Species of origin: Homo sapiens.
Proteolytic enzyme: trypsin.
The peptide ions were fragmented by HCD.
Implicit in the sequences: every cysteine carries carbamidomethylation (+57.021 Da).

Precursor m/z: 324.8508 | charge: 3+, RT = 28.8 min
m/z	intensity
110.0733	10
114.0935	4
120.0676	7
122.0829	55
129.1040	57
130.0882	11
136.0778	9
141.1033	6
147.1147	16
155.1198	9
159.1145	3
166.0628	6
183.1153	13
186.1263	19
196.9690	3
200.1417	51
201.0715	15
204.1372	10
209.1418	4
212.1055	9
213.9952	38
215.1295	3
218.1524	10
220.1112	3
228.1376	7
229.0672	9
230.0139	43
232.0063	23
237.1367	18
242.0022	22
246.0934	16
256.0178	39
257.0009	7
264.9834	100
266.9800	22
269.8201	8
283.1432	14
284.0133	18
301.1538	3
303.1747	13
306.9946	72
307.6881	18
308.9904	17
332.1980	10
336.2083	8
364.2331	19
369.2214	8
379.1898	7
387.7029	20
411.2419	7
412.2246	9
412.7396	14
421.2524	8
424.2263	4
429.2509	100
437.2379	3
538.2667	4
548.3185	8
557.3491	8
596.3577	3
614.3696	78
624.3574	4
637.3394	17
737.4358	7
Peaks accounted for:
mz,ion
147.11,y1 +K
218.15,y2 +A
332.20,y3 +N
429.25,y4 +P
215.13,y4(2+)
557.35,y5 +K
614.37,y6 +G
307.69,y6(2+)
364.23,y7(2+) +I
421.25,y8(2+) +N
246.09,b2 +MN
129.10,y1-H2O
130.09,y1-NH3
200.14,y2-H2O
411.24,y4-H2O
412.22,y4-NH3
412.74,y8-NH3(2+)
229.07,b2-NH3
283.14,internal PNA
Putative peptide: MNIGKPNAK 0.99
Molecular formula: C41H73N13O12S
Calculated mass: 971.5222 Da
Precursor error: +8.6 ppm
Intensity explained: 39%
Measured neutral mass: 971.531 Da
Residues the ladder does not order: none